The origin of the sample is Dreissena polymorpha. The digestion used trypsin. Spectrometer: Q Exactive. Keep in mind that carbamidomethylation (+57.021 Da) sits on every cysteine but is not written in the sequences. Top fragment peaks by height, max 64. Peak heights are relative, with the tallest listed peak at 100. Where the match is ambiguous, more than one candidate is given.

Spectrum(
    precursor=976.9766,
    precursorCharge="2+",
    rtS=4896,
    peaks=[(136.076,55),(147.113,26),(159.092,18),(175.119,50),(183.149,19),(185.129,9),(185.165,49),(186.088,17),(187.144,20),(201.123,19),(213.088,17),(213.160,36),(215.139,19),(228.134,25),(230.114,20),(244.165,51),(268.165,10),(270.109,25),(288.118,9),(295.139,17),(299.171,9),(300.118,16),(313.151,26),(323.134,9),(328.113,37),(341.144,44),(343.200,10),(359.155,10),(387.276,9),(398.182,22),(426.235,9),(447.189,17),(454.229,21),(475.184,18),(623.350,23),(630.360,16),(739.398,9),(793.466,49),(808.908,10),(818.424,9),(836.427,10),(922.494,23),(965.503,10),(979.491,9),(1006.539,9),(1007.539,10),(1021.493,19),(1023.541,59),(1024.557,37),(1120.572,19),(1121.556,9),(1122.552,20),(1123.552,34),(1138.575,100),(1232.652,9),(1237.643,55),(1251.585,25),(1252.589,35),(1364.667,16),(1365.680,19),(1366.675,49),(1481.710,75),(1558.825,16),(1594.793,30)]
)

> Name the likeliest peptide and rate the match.
EGTALDEVDTEGLSFLTR
Conf.: 0.99
Runners-up: none

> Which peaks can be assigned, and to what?
y1 at 175.119, y5 at 623.350, y7 at 793.466, y8 at 922.494, y9 at 1023.541, y10 at 1138.575, y11 at 1237.643, y12 at 1366.675, y13 at 1481.710, y14 at 1594.793, b3 at 288.118, b4 at 359.155, y10-H2O at 1120.572, y10-NH3 at 1121.556, b3-H2O at 270.109, b4-H2O at 341.144, b5-H2O at 454.229, int(AL) at 185.129, int(LT-CO) at 187.144, int(LS) at 201.123, int(LT) at 215.139, int(GTA) at 230.114

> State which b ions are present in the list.
b3 and b4.

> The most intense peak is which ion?
At m/z 1138.575: y10, corresponding to the last 10 residues (DTEGLSFLTR), charge 1+.

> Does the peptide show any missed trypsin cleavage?
There are none.